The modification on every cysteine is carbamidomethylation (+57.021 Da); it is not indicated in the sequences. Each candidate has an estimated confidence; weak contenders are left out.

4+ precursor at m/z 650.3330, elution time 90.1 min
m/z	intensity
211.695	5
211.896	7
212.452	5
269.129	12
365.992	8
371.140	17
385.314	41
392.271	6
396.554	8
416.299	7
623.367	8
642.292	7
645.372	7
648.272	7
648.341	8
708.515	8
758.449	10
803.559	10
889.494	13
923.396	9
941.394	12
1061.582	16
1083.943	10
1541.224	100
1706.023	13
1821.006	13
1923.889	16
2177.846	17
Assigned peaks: 1061.58 y9 | 889.49 y7 | 941.39 b8 | 758.45 y6 | 923.40 b8-H2O | 416.30 y3 | 645.37 y5
Possible identities:
* EQHTSTEQLIEQLTAMLNDLRK, fairly high, 90%
PTMs: none
Theoretical neutral mass: 2597.3119 Da
Share of listed intensity explained: 18%
Cleavages seen: 6 of 21
Order taken from the database: E1-Q8, L9-L13, T14-A15, N18-D19, L20-K22

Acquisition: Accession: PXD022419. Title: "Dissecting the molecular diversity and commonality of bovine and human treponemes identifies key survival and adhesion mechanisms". The proteins had been digested by trypsin. Instrument for these spectra: Q Exactive.